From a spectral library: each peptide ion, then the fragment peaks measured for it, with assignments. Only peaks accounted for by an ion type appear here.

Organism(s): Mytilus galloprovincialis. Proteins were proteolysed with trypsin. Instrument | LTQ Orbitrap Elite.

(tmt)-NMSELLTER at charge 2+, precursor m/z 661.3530
691.33 : 1000 <b4>
804.41 : 679 <b5>
230.17 : 658 <intact tag>
175.12 : 399 <y1>
663.33 : 279 <a4>
917.50 : 246 <b6>
978.49 : 245 <y8>
344.21 : 196 <b1>
631.38 : 188 <y5>
847.45 : 151 <y7>
158.09 : 141 <y1-NH3>
562.29 : 137 <b3>
776.42 : 117 <a5>
475.25 : 112 <b2>
348.12 : 83 <int(MSE)>
304.16 : 81 <y2>
447.26 : 80 <a2>
518.29 : 80 <y4>
316.22 : 79 <a1>
1018.55 : 74 <b7>
388.18 : 70 <y3-NH3>
102.05 : 66 <imm(E)>
ID confidence: high, 99%